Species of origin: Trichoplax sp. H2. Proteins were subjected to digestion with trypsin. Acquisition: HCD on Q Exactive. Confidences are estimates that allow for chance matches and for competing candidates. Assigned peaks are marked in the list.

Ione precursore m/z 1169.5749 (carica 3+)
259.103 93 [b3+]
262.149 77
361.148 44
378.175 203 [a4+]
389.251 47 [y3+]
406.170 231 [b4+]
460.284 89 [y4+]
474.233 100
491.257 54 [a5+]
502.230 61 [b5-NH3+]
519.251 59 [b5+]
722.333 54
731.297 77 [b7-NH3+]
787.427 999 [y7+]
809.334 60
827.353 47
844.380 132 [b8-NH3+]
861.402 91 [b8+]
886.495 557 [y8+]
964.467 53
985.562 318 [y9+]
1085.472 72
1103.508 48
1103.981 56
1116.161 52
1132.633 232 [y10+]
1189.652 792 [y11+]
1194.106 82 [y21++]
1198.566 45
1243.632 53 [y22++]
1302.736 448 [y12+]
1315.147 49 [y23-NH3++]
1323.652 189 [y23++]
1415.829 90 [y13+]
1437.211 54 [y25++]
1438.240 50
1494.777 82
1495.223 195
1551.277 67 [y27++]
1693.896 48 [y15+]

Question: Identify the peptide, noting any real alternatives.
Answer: GSNFIDNIC[Carbamidomethyl]VYAESDKDYIIGFVVPTEATLR, 0.99

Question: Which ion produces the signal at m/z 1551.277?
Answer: The m/z 1551.277 peak is y27++, meaning the last 27 residues (IDNICVYAESDKDYIIGFVVPTEATLR), charge 2+.

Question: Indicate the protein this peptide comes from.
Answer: long-chain-fatty-acid--CoA ligase (TRIADDRAFT_36885, B3RIX4, Trichoplax adhaerens), residues 592 to 622.